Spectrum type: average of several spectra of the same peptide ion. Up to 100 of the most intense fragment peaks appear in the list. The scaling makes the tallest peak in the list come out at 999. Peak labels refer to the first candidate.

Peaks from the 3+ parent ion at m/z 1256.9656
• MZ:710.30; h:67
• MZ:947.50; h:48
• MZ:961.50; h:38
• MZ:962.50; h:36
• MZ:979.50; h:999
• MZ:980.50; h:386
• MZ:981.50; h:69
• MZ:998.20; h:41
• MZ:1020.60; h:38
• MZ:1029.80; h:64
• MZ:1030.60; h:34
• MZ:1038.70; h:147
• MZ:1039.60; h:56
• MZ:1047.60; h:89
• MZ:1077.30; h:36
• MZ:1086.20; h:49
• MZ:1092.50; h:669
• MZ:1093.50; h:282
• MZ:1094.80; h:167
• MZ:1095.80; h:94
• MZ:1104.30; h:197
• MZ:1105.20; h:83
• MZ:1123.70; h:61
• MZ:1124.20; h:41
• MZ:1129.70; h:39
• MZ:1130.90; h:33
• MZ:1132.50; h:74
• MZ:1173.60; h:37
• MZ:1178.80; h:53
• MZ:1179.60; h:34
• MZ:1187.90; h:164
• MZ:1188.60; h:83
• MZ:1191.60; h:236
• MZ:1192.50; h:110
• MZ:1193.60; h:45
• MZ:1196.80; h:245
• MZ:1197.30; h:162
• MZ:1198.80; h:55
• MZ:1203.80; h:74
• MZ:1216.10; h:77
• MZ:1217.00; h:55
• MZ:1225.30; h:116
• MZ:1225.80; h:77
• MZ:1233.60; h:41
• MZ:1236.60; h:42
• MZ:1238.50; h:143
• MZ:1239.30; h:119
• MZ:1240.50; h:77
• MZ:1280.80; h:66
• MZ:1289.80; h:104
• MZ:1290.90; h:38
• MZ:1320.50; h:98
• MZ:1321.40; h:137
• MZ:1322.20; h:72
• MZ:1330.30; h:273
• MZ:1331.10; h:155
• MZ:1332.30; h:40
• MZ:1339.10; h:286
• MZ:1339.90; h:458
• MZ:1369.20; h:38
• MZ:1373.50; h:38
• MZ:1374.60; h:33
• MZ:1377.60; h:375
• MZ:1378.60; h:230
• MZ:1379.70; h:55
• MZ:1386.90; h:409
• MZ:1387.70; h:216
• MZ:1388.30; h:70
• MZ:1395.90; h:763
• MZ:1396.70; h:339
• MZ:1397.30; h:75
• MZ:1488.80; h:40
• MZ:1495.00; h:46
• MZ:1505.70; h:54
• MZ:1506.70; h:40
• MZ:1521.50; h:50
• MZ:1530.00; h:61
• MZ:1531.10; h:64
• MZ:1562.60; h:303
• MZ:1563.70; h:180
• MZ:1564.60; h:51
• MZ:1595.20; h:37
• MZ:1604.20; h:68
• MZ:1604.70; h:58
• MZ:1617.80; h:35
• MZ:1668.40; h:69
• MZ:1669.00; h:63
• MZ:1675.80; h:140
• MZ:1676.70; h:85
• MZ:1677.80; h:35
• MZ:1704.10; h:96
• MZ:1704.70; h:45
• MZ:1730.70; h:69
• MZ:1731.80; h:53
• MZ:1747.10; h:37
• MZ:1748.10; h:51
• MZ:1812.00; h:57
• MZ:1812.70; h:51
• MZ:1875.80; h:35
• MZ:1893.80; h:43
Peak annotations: 710.30: y6, 979.50: y9 +PTA, 1092.50: y10 +L, 1191.60: y11 +V, 1377.60: y13 +GE, 1505.70: y14 +Q, 1562.60: y15 +G, 1675.80: y16 +L, 1129.70: b11, 1617.80: b15, 1893.80: b17 +IY, 947.50: b17++, 1047.60: b19++ +TV, 1104.30: b20++ +L, 1196.80: b22++ +GQ, 1225.30: b23++ +G, 1289.80: b24++ +E, 1339.10: b25++ +V, 1395.90: b26++ +L, 1668.40: b31++, 1704.10: b32++ +A, 1812.00: b34++ +SE, 961.50: y9-H2O, 1173.60: y11-H2O, 1038.70: b19-H2O++, 1330.30: b25-H2O++, 1320.50: y24++ or y12, 980.50: y9 isotope, 1093.50: y10 isotope, 1192.50: y11 isotope, 1378.60: y13 isotope, 1506.70: y14 isotope, 1563.70: y15 isotope, 1676.70: y16 isotope
Leading candidate: LGTIRPSSSVMNMNEIYTVLGQGEVLPTAFEASEK
Conf.: 0.99
Order not shown by the fragments: L1-M11, N12-E15, I16-Y17, T18-V19, P27-A29, F30-E31, S33-E34

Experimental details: organism=Rattus norvegicus. MS/MS fragmentation: CID. The fragment scans are low resolution (about ±0.5 m/z).